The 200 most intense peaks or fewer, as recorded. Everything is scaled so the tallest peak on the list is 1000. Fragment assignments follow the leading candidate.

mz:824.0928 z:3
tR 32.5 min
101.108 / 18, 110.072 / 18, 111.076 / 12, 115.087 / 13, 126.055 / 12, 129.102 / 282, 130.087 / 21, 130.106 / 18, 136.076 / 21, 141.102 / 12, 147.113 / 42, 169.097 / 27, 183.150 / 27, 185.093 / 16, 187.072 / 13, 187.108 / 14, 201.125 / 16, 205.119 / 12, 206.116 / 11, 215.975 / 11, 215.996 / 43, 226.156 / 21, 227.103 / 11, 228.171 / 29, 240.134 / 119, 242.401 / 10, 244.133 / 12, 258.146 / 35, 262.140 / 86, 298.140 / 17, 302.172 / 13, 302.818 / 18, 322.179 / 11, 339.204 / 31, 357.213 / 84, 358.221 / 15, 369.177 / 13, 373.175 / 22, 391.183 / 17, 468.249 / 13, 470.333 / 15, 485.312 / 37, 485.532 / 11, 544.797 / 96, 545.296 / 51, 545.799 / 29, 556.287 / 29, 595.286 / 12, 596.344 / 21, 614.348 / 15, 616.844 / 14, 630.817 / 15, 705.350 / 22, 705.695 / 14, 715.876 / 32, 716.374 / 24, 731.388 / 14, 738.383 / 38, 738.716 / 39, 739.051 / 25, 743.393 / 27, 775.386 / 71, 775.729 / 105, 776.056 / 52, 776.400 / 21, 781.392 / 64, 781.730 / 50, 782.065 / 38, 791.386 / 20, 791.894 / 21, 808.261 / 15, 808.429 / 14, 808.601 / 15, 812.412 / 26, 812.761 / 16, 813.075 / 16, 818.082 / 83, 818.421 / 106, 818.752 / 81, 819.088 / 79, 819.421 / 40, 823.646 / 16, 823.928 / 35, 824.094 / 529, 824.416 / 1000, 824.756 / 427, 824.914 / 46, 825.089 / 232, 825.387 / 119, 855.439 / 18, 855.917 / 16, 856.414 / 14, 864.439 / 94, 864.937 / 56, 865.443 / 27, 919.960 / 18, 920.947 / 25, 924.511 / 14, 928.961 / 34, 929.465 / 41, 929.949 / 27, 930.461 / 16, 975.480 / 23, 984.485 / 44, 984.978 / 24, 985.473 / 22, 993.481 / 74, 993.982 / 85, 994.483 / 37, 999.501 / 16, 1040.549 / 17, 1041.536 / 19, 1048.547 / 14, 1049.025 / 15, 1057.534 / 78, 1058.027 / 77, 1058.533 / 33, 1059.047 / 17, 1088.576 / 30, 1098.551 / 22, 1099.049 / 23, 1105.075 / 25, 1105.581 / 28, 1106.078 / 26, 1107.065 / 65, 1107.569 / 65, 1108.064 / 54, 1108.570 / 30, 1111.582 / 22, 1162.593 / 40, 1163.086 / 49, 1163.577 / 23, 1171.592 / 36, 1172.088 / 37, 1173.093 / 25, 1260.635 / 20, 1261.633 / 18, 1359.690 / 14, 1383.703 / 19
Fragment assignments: y1 +K (147.113) | y2 +D (262.140) | y3 +E (391.183) | y8 (1088.576) | y8^2 (544.797) | y10 +GD (1260.635) | y10^2 (630.817) | y11 +V (1359.690) | y12^2 +A (715.876) | y15^2 +PAE (864.439) | y16^2 +E (928.961) | y17^2 +E (993.481) | y18^2 +K (1057.534) | y19^2 +V (1107.065) | y19^3 (738.383) | y20^2 +E (1171.592) | y20^3 (781.392) | b2 +KE (258.146) | b3 +V (357.213) | b4 +K (485.312) | b5 +E (614.348) | b6 +E (743.393) | b10 (1111.582) | b10^2 (556.287) | b18^2 (1040.549) | b19^2 +E (1105.075) | b20^2 +D (1162.593) | y1-H2O (129.102) | y1-NH3 (130.087) | y2-H2O (244.133) | y3-H2O (373.175) | y15-H2O^2 (855.439) | y15-NH3^2 (855.917) | y16-H2O^2 (919.960) | y17-H2O^2 (984.485) | y18-NH3^2 (1049.025) | y19-NH3^2 (1098.551) | b2-H2O (240.134) | b3-H2O (339.204) | b5-H2O (596.344) | b17-NH3^2 (975.480) | a1 (101.108) | precursor-H2O^3 (818.082) | precursor^3 (824.094) | int. PA-CO (141.102) | int. PA (169.097) | int. EP (227.103) | int. VK (228.171) | int. EPA (298.140) | int. PAEA (369.177) | int. PAEAV (468.249) | y1-H2O+i (130.106) | y8^2+i (545.296) | y8^2+2i (545.799) | y12^2+i (716.374) | y19^3+i (738.716) | y19^3+2i (739.051) | y20^3+i (781.730) | y20^3+2i (782.065) | precursor-H2O^3+i (818.421) | precursor-H2O^3+2i (818.752) | precursor-H2O^3+3i (819.088) | y15-NH3^2+i (856.414) | y15^2+i (864.937) | y15^2+2i (865.443) | y16^2+i (929.465) | y17^2+i (993.982) | y17^2+2i (994.483) | y18^2+i (1058.027) | y18^2+2i (1058.533) | y19-NH3^2+i (1099.049) | b19^2+i (1105.581) | b19^2+2i (1106.078) | y19^2+i (1107.569) | y19^2+2i (1108.064) | y19^2+3i (1108.570) | b20^2+i (1163.086) | y20^2+i (1172.088) | y10+i (1261.633)
Best candidate: KEVKEEPAEAVGDWRKNIEDK [0.99]
Formula: C107H172N30O37
Share of listed intensity explained: 56%
Bonds covered: 13 of 20
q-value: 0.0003
Order not fixed by the main ion series: P7-E9, G12-D13, W14-I18

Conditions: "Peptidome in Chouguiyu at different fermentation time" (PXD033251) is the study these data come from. Species: Siniperca chuatsi. These are peptides measured without any protease digest. Acquisition: HCD on Q Exactive HF.